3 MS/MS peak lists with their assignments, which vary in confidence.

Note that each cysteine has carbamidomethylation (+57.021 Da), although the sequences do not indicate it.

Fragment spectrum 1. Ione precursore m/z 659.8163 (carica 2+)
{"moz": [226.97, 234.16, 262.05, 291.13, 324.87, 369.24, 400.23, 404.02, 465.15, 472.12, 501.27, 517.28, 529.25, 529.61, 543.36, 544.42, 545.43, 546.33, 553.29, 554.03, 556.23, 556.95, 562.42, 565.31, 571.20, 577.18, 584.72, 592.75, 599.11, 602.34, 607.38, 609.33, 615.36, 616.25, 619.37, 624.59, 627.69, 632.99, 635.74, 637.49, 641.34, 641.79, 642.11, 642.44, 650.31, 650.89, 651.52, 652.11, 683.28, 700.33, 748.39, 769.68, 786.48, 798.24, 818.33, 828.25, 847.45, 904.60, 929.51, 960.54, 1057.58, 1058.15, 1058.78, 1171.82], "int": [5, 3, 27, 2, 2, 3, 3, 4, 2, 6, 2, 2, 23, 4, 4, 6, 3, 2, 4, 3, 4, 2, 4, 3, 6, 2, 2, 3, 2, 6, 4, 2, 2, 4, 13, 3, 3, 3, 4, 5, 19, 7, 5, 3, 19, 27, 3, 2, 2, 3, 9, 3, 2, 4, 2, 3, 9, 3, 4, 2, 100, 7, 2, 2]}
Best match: TCPIVEGASEGAK - 0.99
Mods: only the fixed ones; Precursor mass error: -4.1 ppm; Cleavages seen: 6 of 12; Measured neutral mass: 1317.618 Da; Specificity: one end was not made by the enzyme
Labelled peaks: 234.16 = a2 | 262.05 = b2 | 529.25 = y11²⁺ | 543.36 = a5 | 553.29 = b5-H2O | 602.34 = y7-NH3 | 609.33 = y12²⁺ | 619.37 = y7 | 650.89 = parent-H2O²⁺ | 700.33 = b6 | 748.39 = y8 | 847.45 = y9 | 960.54 = y10 | 1057.58 = y11

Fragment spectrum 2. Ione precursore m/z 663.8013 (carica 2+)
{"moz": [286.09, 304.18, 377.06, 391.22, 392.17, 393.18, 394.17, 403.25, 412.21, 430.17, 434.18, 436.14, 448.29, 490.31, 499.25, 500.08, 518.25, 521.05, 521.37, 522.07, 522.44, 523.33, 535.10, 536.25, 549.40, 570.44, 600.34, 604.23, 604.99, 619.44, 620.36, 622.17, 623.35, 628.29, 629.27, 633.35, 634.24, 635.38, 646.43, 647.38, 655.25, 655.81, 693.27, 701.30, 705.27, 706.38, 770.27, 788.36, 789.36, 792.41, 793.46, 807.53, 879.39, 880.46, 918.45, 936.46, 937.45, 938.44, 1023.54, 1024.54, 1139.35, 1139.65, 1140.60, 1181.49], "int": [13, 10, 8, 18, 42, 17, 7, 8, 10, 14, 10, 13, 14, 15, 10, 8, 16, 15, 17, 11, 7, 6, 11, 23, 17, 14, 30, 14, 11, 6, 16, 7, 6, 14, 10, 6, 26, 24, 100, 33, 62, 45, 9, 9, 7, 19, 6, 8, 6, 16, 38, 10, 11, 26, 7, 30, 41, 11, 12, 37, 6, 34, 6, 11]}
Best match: TSDSGSSAIESGTK - 0.99
Mods: none; Precursor mass error: -5.0 ppm; Cleavages seen: 8 of 13; Measured neutral mass: 1325.588 Da; Specificity: one end was not made by the enzyme
Labelled peaks: 286.09 = b3-H2O | 304.18 = b3 | 391.22 = b4 | 392.17 = y4 | 430.17 = b5-H2O | 448.29 = b5 | 521.37 = y5 | 535.10 = b6 | 604.23 = b7-H2O | 622.17 = b7 | 634.24 = y6 | 655.25 = parent-H2O²⁺ | 693.27 = b8 | 705.27 = y7 | 788.36 = b9-H2O | 792.41 = y8 | 879.39 = y9 | 918.45 = y10-H2O | 936.46 = y10 | 1023.54 = y11

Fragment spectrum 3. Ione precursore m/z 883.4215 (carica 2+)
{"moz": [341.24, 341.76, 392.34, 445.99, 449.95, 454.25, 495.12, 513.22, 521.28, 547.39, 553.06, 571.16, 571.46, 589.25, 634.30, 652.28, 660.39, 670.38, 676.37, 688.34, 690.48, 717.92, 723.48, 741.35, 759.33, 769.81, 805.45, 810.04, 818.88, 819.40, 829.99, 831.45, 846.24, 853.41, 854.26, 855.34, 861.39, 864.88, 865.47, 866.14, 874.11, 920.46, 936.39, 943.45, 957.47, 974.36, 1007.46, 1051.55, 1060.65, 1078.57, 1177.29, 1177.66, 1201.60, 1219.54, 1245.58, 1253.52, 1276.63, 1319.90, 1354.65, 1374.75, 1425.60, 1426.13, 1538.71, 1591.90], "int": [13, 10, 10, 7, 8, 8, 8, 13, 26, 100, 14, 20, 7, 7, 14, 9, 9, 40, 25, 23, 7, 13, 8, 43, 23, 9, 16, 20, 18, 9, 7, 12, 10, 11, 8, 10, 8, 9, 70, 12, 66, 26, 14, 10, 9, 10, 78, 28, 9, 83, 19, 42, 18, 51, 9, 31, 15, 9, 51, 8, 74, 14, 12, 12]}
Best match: NLIATSDS[+27.9949]GSSAIESGTK - 0.80; else NLIATS[+27.9949]DSGSSAIESGTK - 0.05
Positional isomers that this scan does not fully resolve.
Measured neutral mass: 1764.828 Da
Labelled peaks for the leading candidate: 341.24 = b3 | 392.34 = y4 | 513.22 = b5 | 521.28 = y5 | 634.30 = y6 | 688.34 = y7-NH3 | 769.81 = y16²⁺ | 861.39 = y9-H2O | 874.11 = parent-H2O²⁺ | 936.39 = y10 | 957.47 = b10-NH3 | 974.36 = b10 | 1051.55 = y11 | 1245.58 = b13 | 1253.52 = y13 | 1354.65 = y14 | 1374.75 = b14 | 1425.60 = y15 | 1538.71 = y16

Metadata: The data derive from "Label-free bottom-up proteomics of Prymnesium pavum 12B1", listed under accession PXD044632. The sample was obtained from Prymnesium parvum. Recorded for this sample: strain: 12B1; material: lyophilized cell pellet; extract: tryptic peptides (urea/SDS lysate). Digestion protease: trypsin. The fragmentation method was CID, and the measurements were made on Orbitrap Fusion. Fragment tolerance: 0.5 m/z.